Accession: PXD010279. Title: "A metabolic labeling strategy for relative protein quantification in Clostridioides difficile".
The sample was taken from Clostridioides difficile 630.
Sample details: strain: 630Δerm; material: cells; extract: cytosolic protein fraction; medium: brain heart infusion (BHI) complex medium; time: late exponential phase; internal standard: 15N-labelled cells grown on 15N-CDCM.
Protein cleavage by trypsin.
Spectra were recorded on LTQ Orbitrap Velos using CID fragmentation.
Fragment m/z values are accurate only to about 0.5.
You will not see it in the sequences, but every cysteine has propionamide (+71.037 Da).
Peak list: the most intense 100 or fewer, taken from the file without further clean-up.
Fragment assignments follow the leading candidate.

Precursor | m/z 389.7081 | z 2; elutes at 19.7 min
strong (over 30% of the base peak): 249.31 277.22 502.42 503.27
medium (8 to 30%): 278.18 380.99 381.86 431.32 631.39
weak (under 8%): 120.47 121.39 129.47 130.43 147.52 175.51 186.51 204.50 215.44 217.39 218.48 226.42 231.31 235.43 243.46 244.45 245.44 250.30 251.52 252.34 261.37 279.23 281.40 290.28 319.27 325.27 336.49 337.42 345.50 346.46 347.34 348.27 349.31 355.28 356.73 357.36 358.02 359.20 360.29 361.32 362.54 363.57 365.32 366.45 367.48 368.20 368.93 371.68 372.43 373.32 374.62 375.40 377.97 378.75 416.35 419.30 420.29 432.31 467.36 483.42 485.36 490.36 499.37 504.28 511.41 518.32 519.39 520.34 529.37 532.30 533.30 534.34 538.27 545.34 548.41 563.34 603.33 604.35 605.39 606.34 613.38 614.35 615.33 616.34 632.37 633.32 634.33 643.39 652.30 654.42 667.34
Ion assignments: [(249.31, "a2"), (261.37, "y2"), (277.22, "b2"), (348.27, "b3"), (360.29, "y3"), (361.32, "y3 13C"), (380.99, "prec-H2O^2"), (419.30, "b4"), (431.32, "y4"), (432.31, "y4 13C"), (502.42, "y5"), (503.27, "y5 13C"), (604.35, "a6"), (631.39, "y6"), (632.37, "b6"), (633.32, "b6 13C")]
Call: FEAAVNK
Certainty: 0.99
Modified residues: none; Elemental formula: C35H55N9O11; Mass error: -0.6 ppm; Intensity explained: 64%; Bond coverage: 6 of 6; From protein: Trigger factor (tig, Q180E9); Order taken from the database: none